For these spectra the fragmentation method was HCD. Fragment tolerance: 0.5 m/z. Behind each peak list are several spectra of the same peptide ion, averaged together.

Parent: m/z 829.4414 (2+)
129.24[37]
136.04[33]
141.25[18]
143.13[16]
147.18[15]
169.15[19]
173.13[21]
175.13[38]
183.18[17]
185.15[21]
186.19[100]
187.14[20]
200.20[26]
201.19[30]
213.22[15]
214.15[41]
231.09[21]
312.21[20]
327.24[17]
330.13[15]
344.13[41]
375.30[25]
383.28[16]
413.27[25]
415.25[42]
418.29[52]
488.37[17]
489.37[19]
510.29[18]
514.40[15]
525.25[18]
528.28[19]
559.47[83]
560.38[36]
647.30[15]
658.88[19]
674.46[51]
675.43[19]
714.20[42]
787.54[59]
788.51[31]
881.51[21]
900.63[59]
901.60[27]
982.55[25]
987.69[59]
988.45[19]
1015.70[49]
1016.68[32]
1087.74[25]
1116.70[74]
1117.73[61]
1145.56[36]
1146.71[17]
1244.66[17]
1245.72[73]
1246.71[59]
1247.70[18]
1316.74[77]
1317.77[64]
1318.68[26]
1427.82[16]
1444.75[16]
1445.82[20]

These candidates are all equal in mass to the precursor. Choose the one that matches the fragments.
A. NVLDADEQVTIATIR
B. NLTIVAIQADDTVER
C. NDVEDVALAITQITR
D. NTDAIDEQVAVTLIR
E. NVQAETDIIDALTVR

Select E (NVQAETDIIDALTVR). b and y ions matched in the spectrum: 7 for A, 3 for B, 1 for C, 2 for D and 15 for E.

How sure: 99%
Peak assignments: y1+ (175.13) | a2+ (186.19) | b2+ (214.15) | y3+ (375.30) | b4+ (413.27) | y4+ (488.37) | a5+ (514.40) | b5-NH3+ (525.25) | y5+ (559.47) | y5+ iso1 (560.38) | y12++ (658.88) | y6+ (674.46) | y6+ iso1 (675.43) | y7+ (787.54) | y7+ iso1 (788.51) | y8+ (900.63) | y8+ iso1 (901.60) | y9+ (1015.70) | y9+ iso1 (1016.68) | y10+ (1116.70) | y10+ iso1 (1117.73) | y11+ (1245.72) | y11+ iso1 (1246.71) | y12+ (1316.74) | y12+ iso1 (1317.77) | y13-NH3+ (1427.82) | y13+ (1444.75)